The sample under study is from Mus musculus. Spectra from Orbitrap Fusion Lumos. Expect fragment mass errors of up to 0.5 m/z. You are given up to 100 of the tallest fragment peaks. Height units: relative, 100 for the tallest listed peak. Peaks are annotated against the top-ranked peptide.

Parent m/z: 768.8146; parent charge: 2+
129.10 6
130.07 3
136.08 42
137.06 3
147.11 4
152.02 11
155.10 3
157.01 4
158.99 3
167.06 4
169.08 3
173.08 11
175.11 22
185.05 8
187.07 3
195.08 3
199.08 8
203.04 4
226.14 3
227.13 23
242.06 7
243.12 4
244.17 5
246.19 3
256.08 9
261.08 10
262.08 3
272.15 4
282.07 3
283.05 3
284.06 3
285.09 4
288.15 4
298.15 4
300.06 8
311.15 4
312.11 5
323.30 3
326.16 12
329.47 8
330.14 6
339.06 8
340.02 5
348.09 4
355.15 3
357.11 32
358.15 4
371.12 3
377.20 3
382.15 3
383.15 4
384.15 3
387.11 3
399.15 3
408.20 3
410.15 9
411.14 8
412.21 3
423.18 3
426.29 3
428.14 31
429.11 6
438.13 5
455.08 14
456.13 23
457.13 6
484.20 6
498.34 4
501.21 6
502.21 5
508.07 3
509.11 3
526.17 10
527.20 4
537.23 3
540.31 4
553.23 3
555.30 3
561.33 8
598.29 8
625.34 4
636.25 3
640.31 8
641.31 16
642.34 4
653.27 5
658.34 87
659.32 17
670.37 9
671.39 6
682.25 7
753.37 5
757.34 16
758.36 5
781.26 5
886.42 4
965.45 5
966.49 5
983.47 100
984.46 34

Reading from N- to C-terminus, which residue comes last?
The residue is arginine (R).

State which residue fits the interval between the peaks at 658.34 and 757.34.
The step is 99.00; valine (V) has residue mass 99.07 and matches it.

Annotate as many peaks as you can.
* 175.11 = y1 +R
* 377.20 = y3 +SD
* 561.33 = y5 +PS
* 658.34 = y6 +P
* 757.34 = y7 +V
* 886.42 = y8 +E
* 983.47 = y9 +P
* 173.08 = b2 +GD
* 455.08 = b4 +S(ph)D
* 272.15 = y2-18
* 640.31 = y6-18
* 641.31 = y6-17
* 965.45 = y9-18
* 155.10 = b2-18
* 242.06 = b3-98
* 357.11 = b4-98
* 456.13 = b5-98
* 553.23 = b6-98
* 682.25 = b7-98
* 781.26 = b8-98
* 312.11 = a3
* 526.17 = a5
* 358.15 = b4-98 isotope
* 457.13 = b5-98 isotope
* 642.34 = y6-17 isotope
* 659.32 = y6 isotope
* 758.36 = y7 isotope
* 984.46 = y9 isotope

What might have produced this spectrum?
GDS(ph)DVPEVPPSSDR
P(correct): 0.99
Not ruled out: none close

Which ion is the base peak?
The peak at m/z 983.47 belongs to y9, i.e. the last 9 residues (PEVPPSSDR), charge 1+.

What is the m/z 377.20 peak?
m/z: 377.20 | Ion: y3 | Description: the last 3 residues (SDR), charge 1+

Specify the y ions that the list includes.
y1, y3, y5, y6, y7, y8 and y9.